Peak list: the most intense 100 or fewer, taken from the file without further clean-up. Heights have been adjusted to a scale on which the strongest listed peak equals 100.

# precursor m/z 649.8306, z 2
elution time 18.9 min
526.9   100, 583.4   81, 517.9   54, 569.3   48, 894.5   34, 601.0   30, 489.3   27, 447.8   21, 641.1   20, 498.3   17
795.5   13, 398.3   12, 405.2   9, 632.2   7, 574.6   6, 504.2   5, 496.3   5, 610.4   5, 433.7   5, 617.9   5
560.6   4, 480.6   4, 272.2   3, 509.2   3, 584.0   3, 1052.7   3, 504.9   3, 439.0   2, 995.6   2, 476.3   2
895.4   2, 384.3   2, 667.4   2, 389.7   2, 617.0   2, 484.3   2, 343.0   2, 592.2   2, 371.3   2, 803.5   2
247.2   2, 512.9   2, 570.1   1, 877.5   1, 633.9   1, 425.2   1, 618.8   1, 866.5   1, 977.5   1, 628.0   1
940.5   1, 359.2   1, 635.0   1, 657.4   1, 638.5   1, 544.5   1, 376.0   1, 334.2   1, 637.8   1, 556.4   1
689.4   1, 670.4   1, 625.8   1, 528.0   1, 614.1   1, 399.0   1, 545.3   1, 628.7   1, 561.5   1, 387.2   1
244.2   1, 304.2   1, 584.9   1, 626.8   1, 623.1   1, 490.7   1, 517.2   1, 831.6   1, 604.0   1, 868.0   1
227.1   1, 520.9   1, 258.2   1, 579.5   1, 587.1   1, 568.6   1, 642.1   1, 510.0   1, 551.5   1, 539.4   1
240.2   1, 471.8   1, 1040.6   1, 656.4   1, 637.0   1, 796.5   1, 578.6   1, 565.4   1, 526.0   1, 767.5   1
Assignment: (tmt)-EHNGQVTGID
Certainty: 99%
Mods: a TMT 6/10/11-plex tag on the N-terminus; Formula: C51[13C]4H88N15[15N]O20; Error: +0.1 ppm; Bonds covered: 8 of 9; Source protein: Actin-related protein 2/3 complex subunit 1B (ARPC1B, O15143); Residues: 50-59; Species: Homo sapiens; Precursor neutral mass: 1297.647 Da; Termini: one end was not made by the enzyme
Identified fragments:
y4	405.2
y5	504.2
b2	496.3
b3	610.4
b4	667.4
b5	795.5
b5++	398.3
b6	894.5
b6++	447.8
b7	995.6
b7++	498.3
b8	1052.7
b8++	526.9
b9++	583.4
b7-H2O++	489.3
b8-H2O++	517.9
p-H2O++	641.1
b5 M+1	796.5
b6 M+1	895.4

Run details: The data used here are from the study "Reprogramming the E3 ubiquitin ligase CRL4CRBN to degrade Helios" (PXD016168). The sample derives from Homo sapiens. Sample details: run type: fraction series; strain: Jurkat; material: cells; health: T-cell acute lymphoblastic leukemia cell line; time: 4 hours; tmt channels: vehicle (DMSO) x3, ALV1 1 µM, ALV2 1 µM; fraction: 12. Proteins were digested with trypsin. The measurements used Orbitrap Fusion Lumos as the mass spectrometer and CID for fragmentation. Low-resolution MS/MS; allow 0.5 m/z on fragment masses.